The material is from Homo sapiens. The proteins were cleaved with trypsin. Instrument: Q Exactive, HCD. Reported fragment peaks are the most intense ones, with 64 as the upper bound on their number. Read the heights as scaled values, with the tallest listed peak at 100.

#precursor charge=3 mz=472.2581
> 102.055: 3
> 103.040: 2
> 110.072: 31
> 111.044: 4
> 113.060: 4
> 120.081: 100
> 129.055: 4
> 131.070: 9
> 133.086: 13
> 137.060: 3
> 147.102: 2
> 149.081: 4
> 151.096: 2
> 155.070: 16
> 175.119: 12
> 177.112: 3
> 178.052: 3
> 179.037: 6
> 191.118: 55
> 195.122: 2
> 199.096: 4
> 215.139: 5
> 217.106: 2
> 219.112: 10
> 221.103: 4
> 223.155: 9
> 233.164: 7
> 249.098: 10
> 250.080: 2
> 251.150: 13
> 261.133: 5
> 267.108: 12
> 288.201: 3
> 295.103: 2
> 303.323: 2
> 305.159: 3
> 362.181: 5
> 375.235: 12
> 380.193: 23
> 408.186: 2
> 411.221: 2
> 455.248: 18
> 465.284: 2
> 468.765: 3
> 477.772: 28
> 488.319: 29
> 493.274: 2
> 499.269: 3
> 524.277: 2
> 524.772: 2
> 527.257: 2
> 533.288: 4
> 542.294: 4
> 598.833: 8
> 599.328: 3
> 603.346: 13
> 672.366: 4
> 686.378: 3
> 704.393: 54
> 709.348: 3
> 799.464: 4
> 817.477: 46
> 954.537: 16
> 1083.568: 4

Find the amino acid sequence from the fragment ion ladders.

Since the precursor at m/z 472.2581 has charge 3+, its neutral mass is 1413.752 Da.

For the y series, read from the C-terminus and start from water plus a proton (19.018):
y1 175.119: +156.101 = R
y2 288.201: +113.082 = L/I
y3 375.235: +87.034 = S
y4 488.319: +113.084 = L/I
y5 603.346: +115.027 = D
y6 704.393: +101.047 = T
y7 817.477: +113.084 = L/I
y8 954.537: +137.060 = H
y9 1083.568: +129.031 = E
Difference between MH+ and the last y ion: 331.19 = an open gap

These singly charged ions give only part of the sequence: [331.19]EHLTDLSLR. Each L may be isoleucine.

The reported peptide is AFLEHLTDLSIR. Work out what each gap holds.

AFL accounts for the 331.19 gap (calc. 331.190).
Peptide mass: 1413.762 Da (calculated).

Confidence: 90%
Ion assignments:
102.055,Imm-E
110.072,Imm-H
120.081,Imm-F
175.119,y1
191.118,a2
215.139,int(LT)
219.112,b2
223.155,int(HL-CO)
249.098,int(EH-H2O)
251.150,int(HL)
267.108,int(EH)
288.201,y2
362.181,int(LEH-H2O)
375.235,y3
380.193,int(LEH)
468.765,y8-H2O^2
477.772,y8^2
488.319,y4
493.274,int(LEHL)
527.257,int(FLEH)
533.288,y9-H2O^2
542.294,y9^2
598.833,y10^2
603.346,y5
672.366,y11^2
686.378,y6-H2O
704.393,y6
799.464,y7-H2O
817.477,y7
954.537,y8
1083.568,y9